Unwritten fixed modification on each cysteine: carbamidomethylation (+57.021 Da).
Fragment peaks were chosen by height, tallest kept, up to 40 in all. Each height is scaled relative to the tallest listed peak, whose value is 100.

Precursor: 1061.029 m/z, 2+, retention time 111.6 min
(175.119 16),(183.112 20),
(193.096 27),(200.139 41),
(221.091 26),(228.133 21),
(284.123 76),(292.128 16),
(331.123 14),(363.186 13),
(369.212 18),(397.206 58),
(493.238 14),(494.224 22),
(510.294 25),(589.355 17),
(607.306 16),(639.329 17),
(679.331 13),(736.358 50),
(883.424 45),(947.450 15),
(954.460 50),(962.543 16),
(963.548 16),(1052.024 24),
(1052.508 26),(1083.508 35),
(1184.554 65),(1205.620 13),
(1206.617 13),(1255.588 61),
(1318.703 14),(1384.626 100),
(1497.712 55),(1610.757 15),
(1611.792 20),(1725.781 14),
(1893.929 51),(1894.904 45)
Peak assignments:
- 175.119: y(1)
- 200.139: a(2)
- 228.133: b(2)
- 284.123: int PAD
- 292.128: int FGS
- 397.206: int PADL
- 493.238: b(5)-H2O
- 494.224: b(5)-NH3
- 510.294: int PADLI
- 607.306: b(6)-NH3
- 639.329: int PADLIE
- 679.331: y(6)
- 736.358: y(7)
- 883.424: y(8)
- 947.450: y(18)^2
- 954.460: y(9)
- 1052.024: prec-H2O^2
- 1052.508: prec-NH3^2
- 1083.508: y(10)
- 1184.554: y(11)
- 1255.588: y(12)
- 1384.626: y(13)
- 1497.712: y(14)
- 1893.929: y(18)
Ranking: {"QVPADLIEATEAFGSTTSQR": "high"}
Monoisotopic mass: 2120.0386 Da; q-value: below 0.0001; From protein: Glycine betaine ABC transporter (Permease) (BATR1942_20140, A0ABM5M490); Protein positions: 177-196

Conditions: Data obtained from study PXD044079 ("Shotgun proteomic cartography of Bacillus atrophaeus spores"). The sample under study is from Bacillus atrophaeus ATCC 9372. Sample conditions: strain: ATCC 9372; material: spores; extract: SDS-PAGE single band, trypsin digest. For digestion, trypsin was used. The mass spectrometer used for acquisition was Q Exactive HF.